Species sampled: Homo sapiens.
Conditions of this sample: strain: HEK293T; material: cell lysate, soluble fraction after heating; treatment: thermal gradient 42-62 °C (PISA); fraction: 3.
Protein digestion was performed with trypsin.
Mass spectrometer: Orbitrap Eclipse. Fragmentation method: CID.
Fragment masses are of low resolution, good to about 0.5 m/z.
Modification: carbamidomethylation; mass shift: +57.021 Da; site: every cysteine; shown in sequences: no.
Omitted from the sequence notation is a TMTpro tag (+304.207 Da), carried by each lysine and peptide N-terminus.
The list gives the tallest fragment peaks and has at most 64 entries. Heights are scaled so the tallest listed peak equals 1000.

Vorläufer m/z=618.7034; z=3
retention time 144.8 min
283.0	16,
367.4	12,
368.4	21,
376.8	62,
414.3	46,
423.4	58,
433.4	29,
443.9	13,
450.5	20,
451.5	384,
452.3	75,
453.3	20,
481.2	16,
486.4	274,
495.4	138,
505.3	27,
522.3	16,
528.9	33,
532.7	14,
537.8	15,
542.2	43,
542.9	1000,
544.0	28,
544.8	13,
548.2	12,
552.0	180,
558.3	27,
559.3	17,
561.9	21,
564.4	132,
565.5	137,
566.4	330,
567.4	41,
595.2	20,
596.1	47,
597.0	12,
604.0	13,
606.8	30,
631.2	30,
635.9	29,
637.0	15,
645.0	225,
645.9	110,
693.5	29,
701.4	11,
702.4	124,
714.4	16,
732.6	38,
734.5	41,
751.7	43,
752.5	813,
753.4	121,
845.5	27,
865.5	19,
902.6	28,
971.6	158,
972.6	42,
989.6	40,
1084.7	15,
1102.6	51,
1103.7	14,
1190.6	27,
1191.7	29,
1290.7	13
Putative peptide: VNLTLGSIWDK (almost certain, 99%)
Formula: C73[13C]14H142N16[15N]4O23; Precursor error: -1.3 ppm; Cleavages seen: 7 of 10; Protein match: Isoform 2 of Neutral alpha-glucosidase AB (GANAB, Q14697-2); Position in protein: 192-202; Observed mass: 1853.088 Da; Stretches of unproven order: V1-T4
Fragment assignments: y1 (451.5) | y2 (566.4) | y3 (752.5) | y3^2 (376.8) | y6^2 (505.3) | y7^2 (561.9) | b4 (732.6) | b5 (845.5) | b5^2 (423.4) | b6 (902.6) | b7 (989.6) | b7^2 (495.4) | b8 (1102.6) | b8^2 (552.0) | b9^2 (645.0) | b10^2 (702.4) | y3-H2O (734.5) | b5-H2O^2 (414.3) | b7-H2O (971.6) | b7-H2O^2 (486.4) | b8-H2O^2 (542.9) | b9-H2O^2 (635.9) | b10-H2O^2 (693.5) | y1 13C (452.3) | y2 13C (567.4) | y3 13C (753.4) | b8 13C (1103.7)